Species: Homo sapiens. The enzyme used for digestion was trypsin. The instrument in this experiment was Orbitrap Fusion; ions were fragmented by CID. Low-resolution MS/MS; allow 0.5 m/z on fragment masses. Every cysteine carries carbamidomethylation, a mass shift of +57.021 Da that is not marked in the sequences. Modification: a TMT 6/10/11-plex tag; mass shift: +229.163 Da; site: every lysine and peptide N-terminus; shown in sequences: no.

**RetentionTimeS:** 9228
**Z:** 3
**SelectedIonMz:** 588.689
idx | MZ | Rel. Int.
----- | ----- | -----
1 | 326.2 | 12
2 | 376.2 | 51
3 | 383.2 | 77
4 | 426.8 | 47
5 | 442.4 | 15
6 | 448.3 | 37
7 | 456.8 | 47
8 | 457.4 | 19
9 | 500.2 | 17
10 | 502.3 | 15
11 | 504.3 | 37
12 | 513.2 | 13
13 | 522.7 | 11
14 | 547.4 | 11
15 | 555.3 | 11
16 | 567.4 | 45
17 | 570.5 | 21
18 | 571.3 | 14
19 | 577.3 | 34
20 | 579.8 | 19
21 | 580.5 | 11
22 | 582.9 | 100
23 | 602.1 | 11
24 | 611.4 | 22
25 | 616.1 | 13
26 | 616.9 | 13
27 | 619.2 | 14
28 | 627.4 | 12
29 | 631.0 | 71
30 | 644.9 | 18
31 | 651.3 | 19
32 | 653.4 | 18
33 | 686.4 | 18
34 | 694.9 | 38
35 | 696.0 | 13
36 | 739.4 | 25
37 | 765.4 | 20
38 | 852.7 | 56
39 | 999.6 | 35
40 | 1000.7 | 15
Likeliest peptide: IVPSLLFNM(+15.99)QK
Confidence: very strong, 99%
Molecular formula: C76[13C]8H140N16[15N]2O20S | Backbone bonds with an ion: 7 of 10 | Protein: Protein EFR3 homolog A (EFR3A, Q14156) | Neutral mass: 1763.045 Da | Order taken from the database: I1-V2, P3-L5
Interpreted peaks:
- 582.9: precursor-H2O+++
- 383.2: y4++
- 631.0: b9++
- 852.7: b6
- 376.2: y1
- 426.8: b6++
- 456.8: y5++
- 694.9: b10++
- 504.3: y2
- 999.6: b7
- 739.4: b5
- 765.4: y4
- 651.3: y3
- 500.2: b7++
- 442.4: b2
- 1000.7: b7 isotope
- 513.2: y6++
- 326.2: y3++